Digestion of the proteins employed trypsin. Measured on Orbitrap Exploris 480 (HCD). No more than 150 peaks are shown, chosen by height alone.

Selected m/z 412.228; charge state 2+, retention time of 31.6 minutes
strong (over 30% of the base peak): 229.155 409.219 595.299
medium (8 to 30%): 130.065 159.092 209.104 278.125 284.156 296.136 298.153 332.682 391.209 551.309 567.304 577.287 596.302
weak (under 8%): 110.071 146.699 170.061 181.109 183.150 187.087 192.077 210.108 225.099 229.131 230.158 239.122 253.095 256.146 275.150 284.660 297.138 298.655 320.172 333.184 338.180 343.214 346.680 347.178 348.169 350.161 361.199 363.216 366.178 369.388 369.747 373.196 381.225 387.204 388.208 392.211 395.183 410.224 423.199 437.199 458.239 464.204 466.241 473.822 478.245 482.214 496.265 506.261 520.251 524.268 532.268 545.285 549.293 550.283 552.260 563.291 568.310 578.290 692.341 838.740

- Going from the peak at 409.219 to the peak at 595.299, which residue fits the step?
  They sit 186.080 apart, and that matches tryptophan (W) (residue mass 186.079).

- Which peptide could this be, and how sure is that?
  AHSLWPL (highly likely, 95%)

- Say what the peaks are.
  [(229.155, "y2"), (595.299, "b5"), (409.219, "b4"), (567.304, "a5"), (391.209, "b4-H2O"), (296.136, "b3"), (209.104, "b2"), (596.302, "b5 isotope"), (577.287, "b5-H2O"), (159.092, "imm(W)"), (278.125, "b3-H2O"), (298.153, "b5++"), (230.158, "y2 isotope"), (568.310, "a5 isotope"), (110.071, "imm(H)"), (410.224, "b4 isotope"), (381.225, "a4"), (392.211, "b4-H2O isotope"), (346.680, "b6++"), (225.099, "int. HS"), (578.290, "b5-H2O isotope"), (387.204, "int. SLW"), (298.655, "b5++ isotope"), (320.172, "int. HSL-H2O"), (210.108, "b2 isotope"), (181.109, "a2"), (297.138, "b3 isotope"), (388.208, "int. SLW isotope"), (338.180, "int. HSL")]

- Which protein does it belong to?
  NADH-quinone oxidoreductase subunit B (nuoB, A0A1M5CFW6, Desulfofundulus australicus), residues 41 to 47 (shared; other genes: 2).

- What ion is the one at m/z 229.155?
  The ion observed at m/z 229.155 is y2. It represents the last 2 residues (PL), charge 1+.

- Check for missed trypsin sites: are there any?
  Count: 0.